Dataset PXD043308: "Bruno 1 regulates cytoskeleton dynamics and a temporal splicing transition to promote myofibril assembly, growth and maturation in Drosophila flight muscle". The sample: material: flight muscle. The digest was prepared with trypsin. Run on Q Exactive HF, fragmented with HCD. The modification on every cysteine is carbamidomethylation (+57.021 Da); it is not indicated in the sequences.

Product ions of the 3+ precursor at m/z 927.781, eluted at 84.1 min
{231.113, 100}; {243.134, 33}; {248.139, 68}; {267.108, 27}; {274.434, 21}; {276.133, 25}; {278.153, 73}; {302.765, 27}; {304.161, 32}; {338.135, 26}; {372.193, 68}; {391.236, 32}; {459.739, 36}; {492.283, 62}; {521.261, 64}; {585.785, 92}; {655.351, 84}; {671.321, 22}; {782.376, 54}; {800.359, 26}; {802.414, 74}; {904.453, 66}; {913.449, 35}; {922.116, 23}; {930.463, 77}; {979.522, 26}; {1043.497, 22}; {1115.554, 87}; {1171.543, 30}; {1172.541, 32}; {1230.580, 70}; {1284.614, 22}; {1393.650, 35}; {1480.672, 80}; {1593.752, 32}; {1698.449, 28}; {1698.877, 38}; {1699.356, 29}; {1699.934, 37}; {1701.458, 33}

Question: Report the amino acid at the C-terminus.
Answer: It is lysine (K).

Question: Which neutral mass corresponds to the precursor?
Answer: Mass (neutral) 2780.321 Da, computed as (m/z − 1.00728) × 3.

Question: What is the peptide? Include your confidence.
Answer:
* QFLEQYLHELSYDGQQFYTLMK	99%

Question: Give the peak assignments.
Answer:
ion	m/z
int LE	243.134
a2	248.139
int HE	267.108
b2	276.133
y2	278.153
b3-NH3	372.193
y3	391.236
y4	492.283
b8-H2O^2	521.261
b9-H2O^2	585.785
y5	655.351
y6	802.414
b7-H2O	904.453
y7-NH3	913.449
y7	930.463
y9	1115.554
b9-NH3	1171.543
b9-NH3 iso1	1172.541
y10	1230.580
b10-NH3	1284.614
y11	1393.650
y12	1480.672
y13	1593.752